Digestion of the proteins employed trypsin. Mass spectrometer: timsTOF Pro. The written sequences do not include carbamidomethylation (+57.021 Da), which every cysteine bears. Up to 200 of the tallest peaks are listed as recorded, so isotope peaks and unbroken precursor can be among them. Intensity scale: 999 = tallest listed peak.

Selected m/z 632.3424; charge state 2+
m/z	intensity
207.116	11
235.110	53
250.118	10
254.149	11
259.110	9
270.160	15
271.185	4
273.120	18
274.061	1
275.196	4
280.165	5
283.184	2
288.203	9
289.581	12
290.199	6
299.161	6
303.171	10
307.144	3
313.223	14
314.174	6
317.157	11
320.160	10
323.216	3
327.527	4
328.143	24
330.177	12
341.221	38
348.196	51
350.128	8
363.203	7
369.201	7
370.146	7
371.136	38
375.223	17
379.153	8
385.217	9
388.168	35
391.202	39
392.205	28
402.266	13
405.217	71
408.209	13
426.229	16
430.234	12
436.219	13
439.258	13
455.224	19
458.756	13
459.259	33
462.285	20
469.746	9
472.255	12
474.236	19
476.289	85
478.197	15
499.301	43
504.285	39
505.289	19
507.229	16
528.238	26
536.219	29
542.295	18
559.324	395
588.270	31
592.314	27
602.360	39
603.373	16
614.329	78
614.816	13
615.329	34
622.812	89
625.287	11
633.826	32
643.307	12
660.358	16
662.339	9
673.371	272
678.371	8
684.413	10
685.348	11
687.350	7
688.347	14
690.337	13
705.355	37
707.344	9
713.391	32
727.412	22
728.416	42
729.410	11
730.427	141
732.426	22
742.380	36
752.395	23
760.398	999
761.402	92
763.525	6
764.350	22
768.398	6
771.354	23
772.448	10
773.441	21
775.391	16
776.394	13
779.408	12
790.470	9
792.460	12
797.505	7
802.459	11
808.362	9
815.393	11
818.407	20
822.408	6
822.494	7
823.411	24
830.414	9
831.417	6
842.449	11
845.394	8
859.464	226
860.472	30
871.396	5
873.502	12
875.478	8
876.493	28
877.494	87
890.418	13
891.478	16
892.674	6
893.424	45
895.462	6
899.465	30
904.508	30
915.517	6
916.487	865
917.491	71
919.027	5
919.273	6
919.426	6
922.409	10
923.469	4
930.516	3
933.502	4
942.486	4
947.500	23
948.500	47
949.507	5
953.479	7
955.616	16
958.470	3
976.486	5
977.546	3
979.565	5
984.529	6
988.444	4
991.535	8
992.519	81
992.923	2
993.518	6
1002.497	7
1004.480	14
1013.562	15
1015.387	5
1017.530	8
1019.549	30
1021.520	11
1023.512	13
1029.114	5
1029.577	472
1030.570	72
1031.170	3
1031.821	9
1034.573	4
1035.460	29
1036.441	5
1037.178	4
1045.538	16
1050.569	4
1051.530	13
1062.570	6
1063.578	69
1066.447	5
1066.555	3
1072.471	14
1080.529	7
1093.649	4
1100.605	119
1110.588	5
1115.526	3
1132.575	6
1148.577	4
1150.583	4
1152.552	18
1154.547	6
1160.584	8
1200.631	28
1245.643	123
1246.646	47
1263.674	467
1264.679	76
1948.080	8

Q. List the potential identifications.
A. YALGVSNPSSLR (confidence 99%)

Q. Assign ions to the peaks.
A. 760.398 -> y7, 916.487 -> y9, 1029.577 -> y10, 1263.674 -> parent, 559.324 -> y5, 673.371 -> y6, 859.464 -> y8, 1100.605 -> y11, 761.402 -> y7+i, 476.289 -> a5, 1264.679 -> parent+i, 917.491 -> y9+i, 405.217 -> b4, 235.110 -> b2, 348.196 -> b3, 504.285 -> b5, 341.221 -> int ALGV, 705.355 -> b7, 742.380 -> y7-18, 860.472 -> y8+i, 899.465 -> y9-17, 505.289 -> b5+i, 542.295 -> y5-17, 688.347 -> b7-17, 458.756 -> y9^2, 430.234 -> y8^2, 330.177 -> b3-18, 842.449 -> y8-17, 207.116 -> a2, 288.203 -> y2, 687.350 -> b7-18, 976.486 -> b10, 958.470 -> b10-18
Looks chimeric with: NSADFGASQVLR (2+, m/z 632.82): 273.120 -> b3, 730.427 -> y7, 877.494 -> y8, 992.519 -> y9